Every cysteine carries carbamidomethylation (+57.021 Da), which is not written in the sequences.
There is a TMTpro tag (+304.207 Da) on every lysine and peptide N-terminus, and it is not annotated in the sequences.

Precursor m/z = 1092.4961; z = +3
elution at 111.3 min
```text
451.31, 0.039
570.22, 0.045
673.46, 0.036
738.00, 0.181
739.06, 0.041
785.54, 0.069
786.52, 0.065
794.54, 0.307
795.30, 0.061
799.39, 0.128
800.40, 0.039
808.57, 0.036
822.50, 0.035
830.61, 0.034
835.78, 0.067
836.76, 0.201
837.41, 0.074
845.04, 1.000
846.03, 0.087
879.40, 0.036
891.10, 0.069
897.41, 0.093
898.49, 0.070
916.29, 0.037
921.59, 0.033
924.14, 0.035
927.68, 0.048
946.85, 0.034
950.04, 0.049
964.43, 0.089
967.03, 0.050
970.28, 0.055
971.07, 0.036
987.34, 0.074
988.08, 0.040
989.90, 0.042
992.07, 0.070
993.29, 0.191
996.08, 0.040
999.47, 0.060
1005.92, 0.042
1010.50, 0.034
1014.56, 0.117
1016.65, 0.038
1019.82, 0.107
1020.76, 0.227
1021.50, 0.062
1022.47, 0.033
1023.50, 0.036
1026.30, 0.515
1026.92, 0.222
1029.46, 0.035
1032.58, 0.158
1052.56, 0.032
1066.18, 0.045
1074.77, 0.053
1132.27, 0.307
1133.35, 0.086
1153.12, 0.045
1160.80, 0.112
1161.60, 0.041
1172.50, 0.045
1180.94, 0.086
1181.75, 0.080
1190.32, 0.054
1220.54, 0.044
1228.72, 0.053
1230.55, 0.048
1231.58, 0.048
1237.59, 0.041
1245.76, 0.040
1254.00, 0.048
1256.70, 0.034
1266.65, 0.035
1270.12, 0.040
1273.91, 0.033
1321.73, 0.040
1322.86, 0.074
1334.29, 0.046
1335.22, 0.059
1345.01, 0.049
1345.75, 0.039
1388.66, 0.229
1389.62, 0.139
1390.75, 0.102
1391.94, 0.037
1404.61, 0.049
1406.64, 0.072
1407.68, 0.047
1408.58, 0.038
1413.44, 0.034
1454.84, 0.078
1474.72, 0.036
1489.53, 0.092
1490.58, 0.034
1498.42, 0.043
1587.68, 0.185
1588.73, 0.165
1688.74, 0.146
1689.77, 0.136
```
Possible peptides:
1) AM[Oxidation]FESQSEDELTPFDMSIQCIQSVY | probable, 90%
Modified residues: oxidation on M2
Molecular formula: C135[13C]7H216N30[15N]2O50S3
Theoretical neutral mass: 3274.4681 Da
Precursor error: -0.5 ppm
Share of listed intensity explained: 28%
Protein's organism: Homo sapiens
Peptide ends: one end was not made by the enzyme
Order not fixed by the main ion series: A1-E4, S5-Q6, S7-E8, D9-E10, L11-T12, P13-S17, C20-Y25
What each peak is: 897.41 is y7, 1010.50 is y8, 799.39 is b4, 1014.56 is b6, 1230.55 is b8, 1474.72 is b10, 738.00 is b10²⁺, 845.04 is b12²⁺, 1254.00 is b19²⁺, 879.40 is y7-H2O, 1180.94 is b18-H2O²⁺, 794.54 is b11²⁺ or y13²⁺, 1587.68 is y13 or b11, 1688.74 is y14 or b12, 800.40 is b4+i

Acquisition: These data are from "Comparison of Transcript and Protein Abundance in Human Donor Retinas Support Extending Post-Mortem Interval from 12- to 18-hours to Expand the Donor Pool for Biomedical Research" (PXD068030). Biological source: Homo sapiens. Enzymatic digestion was performed using trypsin. Spectra were acquired by CID fragmentation; the instrument was Orbitrap Eclipse. Fragment m/z values are accurate only to about 0.5.